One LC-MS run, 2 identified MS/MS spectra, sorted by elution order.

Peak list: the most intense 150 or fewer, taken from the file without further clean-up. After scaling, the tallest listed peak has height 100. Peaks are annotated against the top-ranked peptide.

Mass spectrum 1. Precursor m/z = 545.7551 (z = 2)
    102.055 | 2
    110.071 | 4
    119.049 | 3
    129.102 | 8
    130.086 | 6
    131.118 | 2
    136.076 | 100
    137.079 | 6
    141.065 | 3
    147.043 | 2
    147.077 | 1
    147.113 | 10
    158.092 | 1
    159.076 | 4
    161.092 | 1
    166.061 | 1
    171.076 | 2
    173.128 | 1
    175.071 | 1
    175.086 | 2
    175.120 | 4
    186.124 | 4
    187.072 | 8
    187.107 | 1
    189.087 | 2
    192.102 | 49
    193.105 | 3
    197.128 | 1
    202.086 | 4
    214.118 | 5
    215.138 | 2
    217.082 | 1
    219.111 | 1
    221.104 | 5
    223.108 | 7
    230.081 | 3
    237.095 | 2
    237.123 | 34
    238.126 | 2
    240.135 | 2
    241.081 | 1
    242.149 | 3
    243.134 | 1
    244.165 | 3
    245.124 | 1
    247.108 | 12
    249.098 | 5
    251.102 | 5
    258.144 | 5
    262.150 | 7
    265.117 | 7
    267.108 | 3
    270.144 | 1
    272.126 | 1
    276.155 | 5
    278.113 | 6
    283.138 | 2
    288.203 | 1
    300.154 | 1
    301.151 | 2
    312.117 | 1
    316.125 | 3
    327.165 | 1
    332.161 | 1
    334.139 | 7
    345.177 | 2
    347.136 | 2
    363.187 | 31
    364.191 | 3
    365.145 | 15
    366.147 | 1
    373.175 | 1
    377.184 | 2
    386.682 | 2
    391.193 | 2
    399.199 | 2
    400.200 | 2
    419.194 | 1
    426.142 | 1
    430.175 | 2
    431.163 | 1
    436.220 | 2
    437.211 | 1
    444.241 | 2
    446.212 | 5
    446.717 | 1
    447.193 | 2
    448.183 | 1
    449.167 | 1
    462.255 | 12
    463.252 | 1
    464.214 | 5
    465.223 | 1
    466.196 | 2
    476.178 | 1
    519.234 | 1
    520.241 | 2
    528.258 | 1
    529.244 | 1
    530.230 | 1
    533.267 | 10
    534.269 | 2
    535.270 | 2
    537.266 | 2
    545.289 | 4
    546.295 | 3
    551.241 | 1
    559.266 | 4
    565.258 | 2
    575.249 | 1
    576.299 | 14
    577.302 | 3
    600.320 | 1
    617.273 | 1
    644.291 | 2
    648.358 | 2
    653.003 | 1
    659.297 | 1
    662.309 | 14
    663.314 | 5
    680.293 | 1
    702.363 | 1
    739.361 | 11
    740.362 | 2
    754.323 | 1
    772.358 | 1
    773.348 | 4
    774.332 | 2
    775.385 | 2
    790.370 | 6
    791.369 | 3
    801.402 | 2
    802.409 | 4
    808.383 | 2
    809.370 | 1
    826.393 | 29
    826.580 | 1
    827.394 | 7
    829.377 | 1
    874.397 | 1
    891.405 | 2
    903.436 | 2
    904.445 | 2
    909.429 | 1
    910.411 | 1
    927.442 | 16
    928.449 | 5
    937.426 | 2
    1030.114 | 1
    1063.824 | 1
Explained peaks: 102.055 [immonium E], 129.102 [y(1)-H2O], 130.086 [y(1)-NH3], 136.076 [immonium Y], 137.079 [immonium Y M+1], 147.113 [y(1)], 161.092 [TS-CO internal], 171.076 [TS-H2O internal], 186.124 [NV-CO internal], 187.107 [VS internal], 189.087 [TS internal], 214.118 [NV internal], 217.082 [SE internal], 223.108 [SY-CO internal], 237.123 [a(2)], 238.126 [a(2) M+1], 247.108 [b(2)-H2O], 251.102 [SY internal], 258.144 [y(2)-H2O], 265.117 [b(2)], 276.155 [y(2)], 278.113 [YN internal], 283.138 [NVS-H2O internal], 301.151 [NVS internal], 334.139 [b(3)-H2O], 345.177 [y(3)-H2O], 347.136 [SYN-H2O internal], 363.187 [y(3)], 364.191 [y(3) M+1], 365.145 [SYN internal], 366.147 [SYN internal M+1], 377.184 [YNV internal], 444.241 [y(4)-H2O], 462.255 [y(4)], 464.214 [SYNV internal], 466.196 [TSYN internal], 559.266 [y(5)-NH3], 576.299 [y(5)], 577.302 [y(5) M+1], 739.361 [y(6)], 740.362 [y(6) M+1], 808.383 [y(7)-H2O], 809.370 [y(7)-NH3], 826.393 [y(7)], 827.394 [y(7) M+1], 909.429 [y(8)-H2O], 910.411 [y(8)-NH3], 927.442 [y(8)], 928.449 [y(8) M+1]
Top candidate: YTSYNVSEK - 99%
Modifications: none
Formula: C48H71N11O18

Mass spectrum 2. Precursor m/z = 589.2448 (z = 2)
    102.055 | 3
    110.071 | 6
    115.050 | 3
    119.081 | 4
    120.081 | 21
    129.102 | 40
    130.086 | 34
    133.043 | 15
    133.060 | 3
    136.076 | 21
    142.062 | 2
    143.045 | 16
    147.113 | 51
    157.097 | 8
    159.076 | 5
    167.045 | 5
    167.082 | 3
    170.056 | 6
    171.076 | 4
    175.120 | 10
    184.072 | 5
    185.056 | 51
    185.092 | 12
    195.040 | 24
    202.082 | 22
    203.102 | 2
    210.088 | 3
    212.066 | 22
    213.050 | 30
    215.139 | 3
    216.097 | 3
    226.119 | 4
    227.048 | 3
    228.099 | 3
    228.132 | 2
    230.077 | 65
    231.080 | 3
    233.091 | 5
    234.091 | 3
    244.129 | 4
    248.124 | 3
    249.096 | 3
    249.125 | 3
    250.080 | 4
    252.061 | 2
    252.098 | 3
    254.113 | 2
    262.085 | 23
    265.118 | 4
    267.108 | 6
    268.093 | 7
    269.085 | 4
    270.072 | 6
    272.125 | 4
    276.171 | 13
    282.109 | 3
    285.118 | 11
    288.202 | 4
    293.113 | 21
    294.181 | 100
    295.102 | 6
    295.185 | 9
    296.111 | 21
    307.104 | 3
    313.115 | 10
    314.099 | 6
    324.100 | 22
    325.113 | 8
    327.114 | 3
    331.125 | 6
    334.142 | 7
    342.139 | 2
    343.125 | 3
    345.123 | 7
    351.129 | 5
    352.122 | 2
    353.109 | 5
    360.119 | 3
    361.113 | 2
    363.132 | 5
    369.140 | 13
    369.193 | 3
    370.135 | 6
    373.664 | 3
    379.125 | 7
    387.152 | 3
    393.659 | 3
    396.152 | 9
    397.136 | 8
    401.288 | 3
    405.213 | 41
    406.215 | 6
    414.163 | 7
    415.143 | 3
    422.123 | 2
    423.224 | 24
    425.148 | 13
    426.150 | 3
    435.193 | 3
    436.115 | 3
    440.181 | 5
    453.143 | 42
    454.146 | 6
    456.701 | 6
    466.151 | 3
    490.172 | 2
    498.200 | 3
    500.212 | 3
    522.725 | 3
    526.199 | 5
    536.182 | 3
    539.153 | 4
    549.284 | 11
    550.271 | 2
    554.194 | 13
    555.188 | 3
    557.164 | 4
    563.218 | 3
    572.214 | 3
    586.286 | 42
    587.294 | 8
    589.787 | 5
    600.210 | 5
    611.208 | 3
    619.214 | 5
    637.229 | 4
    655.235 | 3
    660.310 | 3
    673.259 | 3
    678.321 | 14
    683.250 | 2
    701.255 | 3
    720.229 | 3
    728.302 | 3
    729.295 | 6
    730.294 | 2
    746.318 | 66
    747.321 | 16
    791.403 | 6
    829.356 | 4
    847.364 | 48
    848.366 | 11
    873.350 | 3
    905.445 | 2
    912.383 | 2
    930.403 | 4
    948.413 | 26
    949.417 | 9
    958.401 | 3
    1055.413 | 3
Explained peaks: 102.055 [immonium E], 120.081 [immonium F], 129.102 [y(1)-H2O], 130.086 [y(1)-NH3], 133.043 [immonium C(cam)], 136.076 [immonium Y], 147.113 [y(1)], 185.092 [TT-H2O internal], 202.082 [a(2)], 203.102 [TT internal], 212.066 [b(2)-H2O], 213.050 [b(2)-NH3], 216.097 [NT internal], 230.077 [b(2)], 231.080 [b(2) M+1], 234.091 [TC[+57.0215]-CO internal], 262.085 [TC[+57.0215] internal], 265.118 [YE-CO internal], 276.171 [y(2)-H2O], 293.113 [YE internal], 294.181 [y(2)], 295.185 [y(2) M+1], 313.115 [b(3)-H2O], 314.099 [b(3)-NH3], 324.100 [C[+57.0215]Y internal], 331.125 [b(3)], 345.123 [TTC[+57.0215]-H2O internal], 363.132 [TTC[+57.0215] internal], 373.664 [y(5) 2+], 405.213 [y(3)-H2O], 406.215 [y(3)-H2O M+1], 414.163 [b(4)-H2O], 415.143 [b(4)-NH3], 423.224 [y(3)], 425.148 [TC[+57.0215]Y internal], 426.150 [TC[+57.0215]Y internal M+1], 440.181 [YEF internal], 453.143 [C[+57.0215]YE internal], 454.146 [C[+57.0215]YE internal M+1], 522.725 [y(8)-H2O 2+], 526.199 [TTC[+57.0215]Y internal], 554.194 [TC[+57.0215]YE internal], 586.286 [y(4)], 587.294 [y(4) M+1], 600.210 [C[+57.0215]YEF internal], 728.302 [y(5)-H2O], 729.295 [y(5)-NH3], 730.294 [y(5)-NH3 M+1], 746.318 [y(5)], 747.321 [y(5) M+1], 829.356 [y(6)-H2O], 847.364 [y(6)], 848.366 [y(6) M+1], 930.403 [y(7)-H2O], 948.413 [y(7)], 949.417 [y(7) M+1]
Top candidate: DNTTC[+57.0215]YEFK - 99%
Modifications: carbamidomethylation on C5
Formula: C50H72N12O19S

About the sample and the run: Experimental condition: run type: standard. Fragmentation mode: HCD. Source: synthetic peptides.